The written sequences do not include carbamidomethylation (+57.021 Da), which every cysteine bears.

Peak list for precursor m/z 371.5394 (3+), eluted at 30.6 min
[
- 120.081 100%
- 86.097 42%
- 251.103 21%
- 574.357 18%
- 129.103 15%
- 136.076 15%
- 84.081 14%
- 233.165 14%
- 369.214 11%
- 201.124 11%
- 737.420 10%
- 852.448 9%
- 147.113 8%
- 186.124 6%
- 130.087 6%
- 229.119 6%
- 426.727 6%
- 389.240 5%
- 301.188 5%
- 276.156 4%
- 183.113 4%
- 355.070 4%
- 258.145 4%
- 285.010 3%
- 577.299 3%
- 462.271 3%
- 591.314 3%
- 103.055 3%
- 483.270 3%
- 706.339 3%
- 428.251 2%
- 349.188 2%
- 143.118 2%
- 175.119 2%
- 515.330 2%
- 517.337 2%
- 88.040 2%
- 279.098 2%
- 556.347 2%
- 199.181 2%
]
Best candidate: FLDYGKIEK
Match confidence: confident, 99%
Alternatives: none in contention
Modifications: none
Molecular formula: C53H81N11O15
Calculated mass: 1111.5914 Da
Error: +4.5 ppm
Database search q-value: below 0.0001
From protein: Nucleotide-binding protein BW685_10405 (BW685_10405, A0A1J8V3J8)
Protein positions: 76-84
Order taken from the database: none
Peak assignments:
imm F	120.081
imm L/I	86.097
internal DY-CO	251.103
y5	574.357
y1-H2O	129.103
imm Y	136.076
imm K-NH3	84.081
a2	233.165
y6(2+)	369.214
internal LD-CO	201.124
y6	737.420
y7	852.448
y1	147.113
internal GK	186.124
y1-NH3	130.087
internal LD	229.119
y7(2+)	426.727
y3	389.240
y2	276.156
y2-H2O	258.145
internal YGKI	462.271
y8(2+)	483.270
internal GKIE	428.251
internal YGK	349.188
y4	517.337
imm D	88.040
internal DY	279.098
y5-H2O	556.347

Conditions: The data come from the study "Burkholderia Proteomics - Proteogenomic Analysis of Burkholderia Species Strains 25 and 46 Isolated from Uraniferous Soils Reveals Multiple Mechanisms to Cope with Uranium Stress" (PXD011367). The sample was sourced from Burkholderia sp. H5.7(2011). Experimental condition: strain: SRS-46; genome: SAMN08567954; material: cells; treatment: untreated (no uranium); dose: 0 µM uranium; time: 1 day; medium: 4 M medium with 0.04% yeast extract. Protein digestion was performed with trypsin. Instrument for these spectra: Q Exactive.